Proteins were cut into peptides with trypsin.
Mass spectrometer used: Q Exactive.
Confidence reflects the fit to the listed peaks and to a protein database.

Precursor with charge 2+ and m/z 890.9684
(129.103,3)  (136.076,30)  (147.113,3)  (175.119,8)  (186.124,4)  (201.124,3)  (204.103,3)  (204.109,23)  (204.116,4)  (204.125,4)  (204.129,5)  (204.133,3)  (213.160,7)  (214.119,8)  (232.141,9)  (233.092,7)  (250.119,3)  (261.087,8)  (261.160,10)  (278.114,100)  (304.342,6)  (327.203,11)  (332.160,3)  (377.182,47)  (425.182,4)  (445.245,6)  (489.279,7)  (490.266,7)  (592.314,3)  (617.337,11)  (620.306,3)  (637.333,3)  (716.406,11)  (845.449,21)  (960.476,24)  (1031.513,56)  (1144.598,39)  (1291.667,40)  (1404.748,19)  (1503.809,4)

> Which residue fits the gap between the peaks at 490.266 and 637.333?
A difference of 147.067 is observed; it matches phenylalanine (F), residue mass 147.068.

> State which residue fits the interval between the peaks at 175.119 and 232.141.
Gap of 57.022 observed, consistent with residue mass 57.021 for glycine (G).

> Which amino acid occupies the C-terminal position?
R, arginine.

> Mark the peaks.
136.076 immonium Y | 175.119 y1 | 186.124 NV-CO internal | 213.160 VL internal | 214.119 NV internal | 232.141 y2 | 250.119 a2 | 261.087 b2-NH3 | 261.160 LF internal | 278.114 b2 | 327.203 NVL internal | 377.182 b3 | 489.279 y5 | 490.266 b4 | 617.337 y6 | 620.306 b5-NH3 | 637.333 b5 | 716.406 y7 | 845.449 y8 | 960.476 y9 | 1031.513 y10 | 1144.598 y11 | 1291.667 y12 | 1404.748 y13 | 1503.809 y14

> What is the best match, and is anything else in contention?
- YNVLFIADEVQSGLGR, 0.99

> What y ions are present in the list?
y1, y2, y5, y6, y7, y8, y9, y10, y11, y12, y13 and y14.